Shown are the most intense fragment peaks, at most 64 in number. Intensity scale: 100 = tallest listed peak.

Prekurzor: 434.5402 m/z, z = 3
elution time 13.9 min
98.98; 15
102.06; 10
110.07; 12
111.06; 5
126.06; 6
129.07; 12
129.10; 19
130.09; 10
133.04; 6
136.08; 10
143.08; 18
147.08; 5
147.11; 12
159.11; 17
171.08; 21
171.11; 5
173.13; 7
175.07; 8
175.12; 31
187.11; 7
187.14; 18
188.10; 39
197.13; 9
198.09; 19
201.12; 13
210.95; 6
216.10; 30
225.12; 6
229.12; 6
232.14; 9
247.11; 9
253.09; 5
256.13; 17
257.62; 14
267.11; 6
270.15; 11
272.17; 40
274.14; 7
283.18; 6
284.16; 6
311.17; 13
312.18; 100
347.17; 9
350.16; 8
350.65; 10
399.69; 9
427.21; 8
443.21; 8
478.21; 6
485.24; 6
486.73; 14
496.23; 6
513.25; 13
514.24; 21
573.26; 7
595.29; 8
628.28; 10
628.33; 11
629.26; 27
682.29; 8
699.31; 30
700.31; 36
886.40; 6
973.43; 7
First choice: NTISSVADSN(+0.98)HR [99%]
Calculated mass: 1300.6008 Da; Bonds covered: 9 of 11; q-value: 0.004; Protein match: Protein transport protein Sec24C (NEZAVI_LOCUS12574, A0A9P0HLV5); Residues: 1198-1209; Taxon: Nezara viridula; Measured neutral mass: 1300.599 Da
Identified fragments: 175.12 (y1), 312.18 (y2), 427.21 (y3), 514.24 (y4), 257.62 (y4^2), 629.26 (y5), 700.31 (y6), 350.65 (y6^2), 886.40 (y8), 973.43 (y9), 216.10 (b2), 496.23 (y4-H2O), 682.29 (y6-H2O), 478.21 (y9-H2O^2), 198.09 (b2-H2O), 311.17 (b3-H2O), 485.24 (b5-H2O), 188.10 (a2), 147.08 (int SS-CO), 159.11 (int SV-CO), 171.11 (int VA), 173.13 (int IS-CO), 175.07 (int SS), 187.11 (int SV), 201.12 (int IS), 253.09 (int N(+0.98)H), 256.13 (int SSV-H2O), 274.14 (int SSV), 110.07 (immonium H)

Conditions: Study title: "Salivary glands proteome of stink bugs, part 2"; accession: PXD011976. Sample from Nezara viridula. Proteolysis: trypsin. Tandem mass spectra were obtained on Q Exactive Plus.